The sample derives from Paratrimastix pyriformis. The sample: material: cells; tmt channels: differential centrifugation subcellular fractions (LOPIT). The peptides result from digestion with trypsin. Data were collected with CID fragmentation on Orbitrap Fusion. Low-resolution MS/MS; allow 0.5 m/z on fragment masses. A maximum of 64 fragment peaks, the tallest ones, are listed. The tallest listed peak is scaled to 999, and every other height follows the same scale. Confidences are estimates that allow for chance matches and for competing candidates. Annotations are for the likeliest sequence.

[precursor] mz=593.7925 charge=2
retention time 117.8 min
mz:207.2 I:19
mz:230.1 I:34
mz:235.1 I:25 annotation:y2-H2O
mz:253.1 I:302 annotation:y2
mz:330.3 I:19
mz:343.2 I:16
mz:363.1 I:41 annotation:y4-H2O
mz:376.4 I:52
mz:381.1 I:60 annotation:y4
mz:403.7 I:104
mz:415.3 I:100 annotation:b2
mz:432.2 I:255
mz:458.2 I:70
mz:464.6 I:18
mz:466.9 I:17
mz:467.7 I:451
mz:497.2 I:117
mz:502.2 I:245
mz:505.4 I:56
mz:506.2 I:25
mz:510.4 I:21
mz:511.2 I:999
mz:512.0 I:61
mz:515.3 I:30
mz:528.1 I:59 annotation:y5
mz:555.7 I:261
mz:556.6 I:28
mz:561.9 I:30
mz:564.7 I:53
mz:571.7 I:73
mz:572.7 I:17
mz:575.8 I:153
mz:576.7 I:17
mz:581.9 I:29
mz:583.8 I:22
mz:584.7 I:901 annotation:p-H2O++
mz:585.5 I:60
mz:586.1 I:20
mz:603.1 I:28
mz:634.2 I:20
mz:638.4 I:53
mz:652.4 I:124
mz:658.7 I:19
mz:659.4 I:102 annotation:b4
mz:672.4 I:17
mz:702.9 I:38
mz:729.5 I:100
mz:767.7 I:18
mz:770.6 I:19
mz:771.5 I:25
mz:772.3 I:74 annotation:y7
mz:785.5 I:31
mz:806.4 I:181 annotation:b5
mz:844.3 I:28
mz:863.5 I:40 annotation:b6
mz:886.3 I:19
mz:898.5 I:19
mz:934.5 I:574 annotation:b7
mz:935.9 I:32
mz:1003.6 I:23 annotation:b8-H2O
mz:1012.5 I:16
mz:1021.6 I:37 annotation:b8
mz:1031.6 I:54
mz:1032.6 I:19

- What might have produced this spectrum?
  (+229.16)-ANPFM(+15.99)GASF [99%]

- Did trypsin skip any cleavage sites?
  It has none.

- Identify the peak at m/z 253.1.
  m/z 253.1, ion y2, the last 2 residues (SF), charge 1+.